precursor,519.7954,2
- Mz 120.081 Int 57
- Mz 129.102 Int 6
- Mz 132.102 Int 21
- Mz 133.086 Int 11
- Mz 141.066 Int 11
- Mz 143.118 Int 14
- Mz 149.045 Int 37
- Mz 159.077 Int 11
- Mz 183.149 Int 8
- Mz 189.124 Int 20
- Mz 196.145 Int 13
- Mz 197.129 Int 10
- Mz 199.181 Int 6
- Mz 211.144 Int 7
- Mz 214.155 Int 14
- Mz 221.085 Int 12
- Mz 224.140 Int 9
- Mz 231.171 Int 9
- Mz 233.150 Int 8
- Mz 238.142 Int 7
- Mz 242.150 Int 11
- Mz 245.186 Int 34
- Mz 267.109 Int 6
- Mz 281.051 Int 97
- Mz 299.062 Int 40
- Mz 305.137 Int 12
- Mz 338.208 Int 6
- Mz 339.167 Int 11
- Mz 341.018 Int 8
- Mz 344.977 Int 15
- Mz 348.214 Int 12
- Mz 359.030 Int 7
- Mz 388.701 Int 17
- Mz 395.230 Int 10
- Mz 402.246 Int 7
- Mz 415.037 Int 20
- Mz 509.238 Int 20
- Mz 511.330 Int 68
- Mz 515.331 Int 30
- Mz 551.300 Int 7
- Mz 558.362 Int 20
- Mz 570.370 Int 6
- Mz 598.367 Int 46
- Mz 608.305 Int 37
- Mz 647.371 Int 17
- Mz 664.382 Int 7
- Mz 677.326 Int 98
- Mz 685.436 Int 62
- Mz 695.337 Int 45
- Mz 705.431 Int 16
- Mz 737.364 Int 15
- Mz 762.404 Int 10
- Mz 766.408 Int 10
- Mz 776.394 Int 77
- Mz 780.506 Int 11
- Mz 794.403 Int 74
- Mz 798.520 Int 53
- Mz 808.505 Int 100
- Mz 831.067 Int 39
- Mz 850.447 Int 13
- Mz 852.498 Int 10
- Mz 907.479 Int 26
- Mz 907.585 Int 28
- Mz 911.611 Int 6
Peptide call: HEELVSVLI (prob. 99%)
Molecular formula: C47H79N11O15; Calculated monoisotopic mass: 1037.5757 Da; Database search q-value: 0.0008; Protein match: Ankyrin repeat and KH domain-containing protein 1 (ANKHD1, Q8IWZ3); Protein positions: 1067-1075; Measured neutral mass: 1037.576 Da; Stretches of unproven order: H1-E2, E3-L4
Peak assignments: 132.10 (y(1)) | 245.19 (y(2)) | 267.11 (b(2)) | 339.17 (b(6)-H2O++) | 388.70 (b(7)-H2O++) | 509.24 (b(4)) | 608.31 (b(5)) | 677.33 (b(6)-H2O) | 695.34 (b(6)) | 766.41 (a(7)) | 776.39 (b(7)-H2O) | 794.40 (b(7))

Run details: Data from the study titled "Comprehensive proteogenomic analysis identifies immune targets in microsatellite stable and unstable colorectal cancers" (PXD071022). This sample is of Homo sapiens origin. Conditions of this sample: material: primary tumor tissue (colon); clinical group: colorectal adenocarcinoma; extract: HLA class I peptides (W6/32 immunoprecipitation). No protease digestion was performed before the peptides were measured. Data acquired on Orbitrap Ascend.